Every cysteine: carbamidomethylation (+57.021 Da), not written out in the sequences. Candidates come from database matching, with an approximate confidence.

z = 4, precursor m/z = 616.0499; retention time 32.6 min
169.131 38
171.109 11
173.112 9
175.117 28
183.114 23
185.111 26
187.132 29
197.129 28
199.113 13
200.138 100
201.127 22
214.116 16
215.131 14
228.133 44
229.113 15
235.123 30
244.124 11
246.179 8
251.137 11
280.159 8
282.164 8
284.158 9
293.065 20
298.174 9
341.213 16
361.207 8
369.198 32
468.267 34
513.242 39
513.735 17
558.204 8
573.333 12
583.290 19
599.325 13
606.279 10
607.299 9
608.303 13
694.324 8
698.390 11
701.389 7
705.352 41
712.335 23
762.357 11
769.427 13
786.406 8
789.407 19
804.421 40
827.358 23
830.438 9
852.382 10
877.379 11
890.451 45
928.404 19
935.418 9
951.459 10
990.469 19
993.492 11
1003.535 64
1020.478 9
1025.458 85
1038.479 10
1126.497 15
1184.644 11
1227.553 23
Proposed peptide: VPHLEEVM[Oxidation]SPVTTPTDEDVGHR [99%]
Chemical formula: C104H165N29O38S
Error: +4.6 ppm
Cleavages seen: 15 of 21
Taxon: Mus musculus
Neutral mass: 2460.170 Da
Order taken from the database: V1-P2, H3-E6, P10-V11, G20-H21
Fragment ions: a2 (169.131), y1 (175.117), b2 (197.129), b4-H2O(2+) (215.131), int SPV (284.158), int PVT (298.174), y3 (369.198), y4 (468.267), y9(2+) (513.242), int PTDED (558.204), y5 (583.290), y6-H2O (694.324), b6 (705.352), y6 (712.335), b7-H2O (786.406), b7 (804.421), y7 (827.358), y8 (928.404), b8 (951.459), b9-H2O (1020.478), y9 (1025.458), b9 (1038.479), y10 (1126.497), y11 (1227.553)

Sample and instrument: Derived from Mus musculus. Sample conditions: extract: anti-Kv1.2 immunoprecipitate (CHAPS-solubilised). enzyme=trypsin. Measurements were performed with Q Exactive as the instrument.